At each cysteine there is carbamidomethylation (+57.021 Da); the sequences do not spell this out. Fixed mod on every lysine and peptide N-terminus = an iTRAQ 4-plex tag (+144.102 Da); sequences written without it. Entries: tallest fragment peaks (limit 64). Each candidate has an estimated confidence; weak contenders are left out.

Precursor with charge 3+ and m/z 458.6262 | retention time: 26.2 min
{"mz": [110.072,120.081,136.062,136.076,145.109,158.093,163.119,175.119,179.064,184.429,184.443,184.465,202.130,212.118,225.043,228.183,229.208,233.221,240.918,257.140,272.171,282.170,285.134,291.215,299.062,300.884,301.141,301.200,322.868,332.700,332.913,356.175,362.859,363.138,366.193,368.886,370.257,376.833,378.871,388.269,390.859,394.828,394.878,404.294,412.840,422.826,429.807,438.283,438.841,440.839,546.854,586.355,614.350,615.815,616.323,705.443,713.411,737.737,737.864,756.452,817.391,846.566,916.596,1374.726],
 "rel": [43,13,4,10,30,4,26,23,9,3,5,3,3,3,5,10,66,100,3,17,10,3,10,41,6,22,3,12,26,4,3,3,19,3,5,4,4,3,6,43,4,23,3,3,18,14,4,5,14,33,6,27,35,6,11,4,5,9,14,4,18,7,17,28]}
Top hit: HFVSVKPK
Confidence: very likely
PTMs: only the fixed ones; Elemental formula: C57[13C]9H108N15[15N]3O13; Neutral mass: 1372.857 Da
What each peak is: 110.07 (imm. H), 120.08 (imm. F), 145.11 (intact tag), 282.17 (b1), 291.22 (y1), 370.26 (y2-H2O), 388.27 (y2), 546.85 (y7^2+), 846.57 (y5)

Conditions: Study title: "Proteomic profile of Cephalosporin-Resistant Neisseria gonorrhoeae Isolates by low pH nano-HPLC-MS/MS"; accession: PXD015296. Origin (species): Neisseria gonorrhoeae. Conditions of this sample: material: cells; medium: GC agar; time: 20 h growth; extract: whole-cell lysate, tryptic peptides; itraq channels: reference strain ATCC 49226 (114) and three cephalosporin-resistant clinical isolates (115, 116, 117). The sample was digested using trypsin. Data were collected on Q Exactive.